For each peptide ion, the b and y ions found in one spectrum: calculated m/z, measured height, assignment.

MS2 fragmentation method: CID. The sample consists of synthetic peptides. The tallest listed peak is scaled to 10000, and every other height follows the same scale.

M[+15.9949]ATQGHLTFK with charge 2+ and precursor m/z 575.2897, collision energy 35
702.393|10000 "y6"
931.500|9517 "y8"
830.452|7085 "y7"
395.229|6655 "y3"
466.253|5225 "y8 2+"
219.080|4775 "b2"
755.350|4683 "b7"
856.398|3867 "b8"
1003.467|3687 "b9"
508.313|3477 "y4"
294.181|3328 "y2"
645.372|2786 "y5"
642.266|2495 "b6"
448.186|1805 "b4"
320.127|1604 "b3"
1002.537|1401 "y9"
501.772|748 "y9 2+"
502.237|748 "b9 2+"
505.208|544 "b5"
321.637|251 "b6 2+"
415.730|193 "y7 2+"
378.179|165 "b7 2+"
323.190|143 "y5 2+"

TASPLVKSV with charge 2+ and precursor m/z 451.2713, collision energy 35
365.229|10000 "y7 2+"
729.451|9595 "y7"
642.419|9209 "y6"
173.092|3682 "b2"
260.124|2954 "b3"
333.213|2004 "y3"
321.713|1765 "y6 2+"
569.329|1589 "b6"
432.282|759 "y4"
697.424|670 "b7"
205.118|667 "y2"
392.732|571 "b8 2+"
784.456|459 "b8"
545.366|424 "y5"
400.747|391 "y8 2+"
470.261|273 "b5"
800.488|80 "y8"
273.186|79 "y5 2+"

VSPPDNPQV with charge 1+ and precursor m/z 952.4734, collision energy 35
766.373|10000 "y7"
610.283|612 "b6"
835.394|380 "b8"
343.198|195 "y3"
457.241|144 "y4"
669.320|88 "y6"
707.336|78 "b7"
853.405|73 "y8"
496.240|9 "b5"
381.213|6 "b4"
572.267|4 "y5"
284.160|1 "b3"

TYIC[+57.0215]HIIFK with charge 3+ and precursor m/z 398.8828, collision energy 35
465.765|10000 "y7 2+"
547.297|2111 "y8 2+"
265.118|1732 "b2"
409.223|898 "y6 2+"
657.408|246 "y5"
407.265|185 "y3"
378.202|163 "b3"
294.181|142 "y2"
329.208|117 "y5 2+"
520.349|116 "y4"
338.150|116 "b5 2+"
147.113|104 "y1"
524.768|77 "b8 2+"
817.439|73 "y6"
675.292|63 "b5"
538.233|25 "b4"
901.460|18 "b7"
788.376|13 "b6"
204.136|12 "y3 2+"

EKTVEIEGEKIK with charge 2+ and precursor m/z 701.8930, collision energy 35
1145.641|10000 "y10"
945.525|8599 "y8"
816.483|6816 "y7"
637.372|6553 "y11 2+"
574.356|5425 "y5"
1044.594|5225 "y9"
573.324|5181 "y10 2+"
258.145|3022 "b2"
587.304|2793 "b5"
260.197|2610 "y2"
1256.673|2573 "b11"
1143.589|2512 "b10"
458.261|2196 "b4"
388.292|1777 "y3"
572.298|1731 "b10 2+"
1015.494|1421 "b9"
829.430|1403 "b7"
473.266|1181 "y8 2+"
508.251|1155 "b9 2+"
359.193|1069 "b3"
415.219|993 "b7 2+"
517.334|942 "y4"
522.800|689 "y9 2+"
352.203|450 "y6 2+"
886.452|385 "b8"
1273.736|262 "y11"

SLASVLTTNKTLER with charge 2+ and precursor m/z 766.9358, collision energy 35
962.527|10000 "y8"
1075.611|9512 "y9"
666.878|5249 "y12 2+"
861.479|4165 "y7"
631.359|3369 "y11 2+"
518.293|1907 "y4"
1174.679|1532 "y10"
587.843|1365 "y10 2+"
760.431|1364 "y6"
1261.711|1272 "y11"
646.388|1244 "y5"
538.309|1093 "y9 2+"
272.160|889 "b3"
1358.753|877 "b13"
1332.748|751 "y12"
417.246|566 "y3"
723.420|502 "y13 2+"
458.261|414 "b5"
359.193|369 "b4"
1116.626|368 "b11"
571.345|347 "b6"
481.767|294 "y8 2+"
508.293|259 "b10 2+"
1229.710|233 "b12"
1015.578|194 "b10"
304.162|163 "y2"
431.243|161 "y7 2+"
672.393|155 "b7"
887.483|104 "b9"
558.817|93 "b11 2+"
615.359|64 "b12 2+"
773.440|49 "b8"
1445.832|11 "y13"

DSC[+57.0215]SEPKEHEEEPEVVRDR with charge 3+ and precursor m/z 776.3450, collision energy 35
874.932|10000 "y14 2+"
1076.958|3545 "b18 2+"
982.969|2783 "y16 2+"
435.743|2256 "y7 2+"
697.837|1082 "y11 2+"
564.786|1073 "y9 2+"
500.265|947 "y8 2+"
939.453|753 "y15 2+"
1019.445|707 "b17 2+"
762.358|620 "y12 2+"
1062.984|472 "y17 2+"
1457.549|444 "b12"
322.696|388 "y5 2+"
870.479|353 "y7"
629.307|347 "y10 2+"
826.405|329 "y13 2+"
933.362|316 "b8"
1328.506|285 "b11"
729.278|217 "b12 2+"
1199.463|216 "b10"
363.097|201 "b3"
664.757|194 "b11 2+"
644.384|189 "y5"
579.172|155 "b5"
999.522|151 "y8"
1070.421|130 "b9"
290.146|108 "y2"
545.315|106 "y4"
600.235|102 "b10 2+"
676.224|101 "b6"
535.714|95 "b9 2+"
842.326|76 "b14 2+"
1128.564|66 "y9"
1106.500|65 "y18 2+"
941.394|60 "b16 2+"
446.247|60 "y3"
450.129|50 "b4"
1683.644|49 "b14"
387.217|47 "y6 2+"
804.319|41 "b7"
891.860|29 "b15 2+"
273.161|27 "y4 2+"
1394.666|22 "y11"
1257.607|18 "y10"
467.185|17 "b8 2+"
1881.781|5 "b16"

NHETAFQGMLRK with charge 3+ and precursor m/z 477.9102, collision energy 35
590.811|10000 "y10 2+"
604.360|7241 "y5"
440.247|5215 "y7 2+"
252.109|2404 "b2"
553.237|2401 "b5"
526.289|2242 "y9 2+"
700.305|1696 "b6"
416.298|1682 "y3"
443.196|1588 "b8 2+"
302.684|1398 "y5 2+"
366.713|964 "y6 2+"
350.656|953 "b6 2+"
547.338|903 "y4"
643.309|890 "b11 2+"
659.340|890 "y11 2+"
732.419|845 "y6"
381.152|780 "b3"
414.685|436 "b7 2+"
274.173|371 "y4 2+"
885.385|335 "b8"
147.113|209 "y1"
828.363|183 "b7"
277.122|157 "b5 2+"
508.716|148 "b9 2+"
482.199|90 "b4"
565.258|87 "b10 2+"
208.653|83 "y3 2+"
191.079|78 "b3 2+"
879.487|64 "y7"
475.766|28 "y8 2+"
1051.572|14 "y9"

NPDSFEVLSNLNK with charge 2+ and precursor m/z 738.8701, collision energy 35
575.315|10000 "y5"
688.399|7803 "y6"
681.849|6685 "y12 2+"
1150.610|5845 "y10"
916.510|5635 "y8"
787.467|4983 "y7"
902.425|4895 "b8"
789.341|3799 "b7"
1063.578|3640 "y9"
488.283|3430 "y4"
690.273|2827 "b6"
1216.584|2026 "b11"
989.457|1917 "b9"
1265.637|1449 "y11"
1330.627|1056 "b12"
261.156|890 "y2"
414.162|872 "b4"
374.240|731 "y3"
561.230|596 "b5"
1103.500|490 "b10"
327.130|311 "b3"
633.322|154 "y11 2+"
532.293|112 "y9 2+"
212.103|95 "b2"
1362.690|48 "y12"
394.237|24 "y7 2+"

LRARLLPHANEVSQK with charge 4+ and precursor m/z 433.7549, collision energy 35
479.309|10000 "b8 2+"
381.568|3926 "b10 3+"
319.875|3005 "b8 3+"
636.370|2786 "b11 2+"
410.779|2390 "b7 2+"
362.203|2225 "y3"
362.253|2225 "b6 2+"
343.554|1378 "b9 3+"
685.904|1373 "b12 2+"
461.272|1305 "y4"
486.616|1277 "b13 3+"
590.314|1188 "y5"
704.357|1188 "y6"
514.827|777 "b9 2+"
729.420|719 "b13 2+"
457.605|668 "b12 3+"
305.711|512 "b5 2+"
388.201|486 "y7 2+"
775.394|475 "y7"
571.849|405 "b10 2+"
147.113|396 "y1"
464.597|332 "y12 3+"
412.563|267 "y11 3+"
529.302|266 "b14 3+"
505.257|257 "y9 2+"
488.276|199 "y13 3+"
249.169|182 "b4 2+"
275.171|120 "y2"
352.682|118 "y6 2+"
456.730|109 "y8 2+"
497.331|90 "b4"
270.192|61 "b2"
561.799|60 "y10 2+"
341.230|55 "b3"
723.499|48 "b6"
820.552|44 "b7"
295.661|43 "y5 2+"
304.823|38 "y8 3+"
231.140|36 "y4 2+"
171.118|35 "b3 2+"
610.415|35 "b5"
337.174|26 "y9 3+"
204.143|24 "b5 3+"
274.189|18 "b7 3+"
138.089|14 "y2 2+"
696.391|11 "y12 2+"
166.448|8 "b4 3+"
1009.506|8 "y9"
912.453|8 "y8"
793.450|6 "b14 2+"
957.610|3 "b8"

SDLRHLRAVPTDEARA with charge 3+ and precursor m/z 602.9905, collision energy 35
745.889|10000 "b13 2+"
746.411|10000 "y13 2+"
681.368|9956 "b12 2+"
317.193|5518 "y3"
446.236|4807 "y4"
759.363|4133 "y7"
668.360|3054 "y12 2+"
573.331|2249 "b10 2+"
246.156|1125 "y2"
929.469|1104 "y9"
781.408|1064 "b14 2+"
524.804|943 "b9 2+"
380.185|853 "y7 2+"
439.751|779 "b7 2+"
561.263|673 "y5"
543.289|591 "y10 2+"
858.432|558 "y8"
472.251|503 "b4"
662.310|478 "y6"
859.458|446 "b15 2+"
475.270|386 "b8 2+"
860.466|282 "y15 2+"
623.854|273 "b11 2+"
722.394|244 "b6"
429.719|239 "y8 2+"
609.310|155 "b5"
316.150|122 "b3"
305.159|64 "b5 2+"
361.701|62 "b6 2+"
331.659|58 "y6 2+"
949.533|46 "b8"
878.495|39 "b7"
203.066|35 "b2"
1048.601|27 "b9"
281.135|14 "y5 2+"
1198.654|3 "y11"

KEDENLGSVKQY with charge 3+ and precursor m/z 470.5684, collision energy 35
614.812|10000 "b11 2+"
616.257|7642 "b5"
365.174|3911 "b6 2+"
681.357|3501 "y6"
624.335|2598 "y5"
438.235|2220 "y3"
393.685|2169 "b7 2+"
341.182|2152 "y6 2+"
729.341|2144 "b6"
182.081|2119 "y1"
537.303|1730 "y4"
437.201|1545 "b8 2+"
550.783|942 "b10 2+"
312.671|622 "y5 2+"
308.632|584 "b5 2+"
786.363|580 "b7"
486.735|486 "b9 2+"
310.140|442 "y2"
269.155|416 "y4 2+"
502.214|416 "b4"
397.724|385 "y7 2+"
373.172|225 "b3"
873.395|223 "b8"
1100.558|180 "b10"
972.463|126 "b9"
641.302|115 "y11 2+"
519.267|88 "y9 2+"
187.090|70 "b3 2+"
258.145|57 "b2"
251.611|51 "b4 2+"
794.441|39 "y7"

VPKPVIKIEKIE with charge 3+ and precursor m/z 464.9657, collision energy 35
647.411|10000 "y11 2+"
598.884|4109 "y10 2+"
631.366|2603 "y5"
518.282|1644 "y4"
634.429|1550 "b6"
623.418|1549 "b11 2+"
566.876|1541 "b10 2+"
1068.666|1422 "y9"
389.239|1390 "y3"
438.307|845 "b8 2+"
197.128|742 "b2"
759.461|705 "y6"
261.145|504 "y2"
261.176|504 "b5 2+"
762.524|454 "b7"
422.276|424 "b4"
325.223|399 "b3"
148.060|396 "y1"
521.345|327 "b5"
872.545|285 "y7"
502.829|163 "b9 2+"
436.776|150 "y7 2+"
971.614|67 "y8"
1004.650|46 "b9"
195.123|27 "y3 2+"
875.608|23 "b8"
259.645|16 "y4 2+"
211.642|6 "b4 2+"
1196.761|2 "y10"
163.115|1 "b3 2+"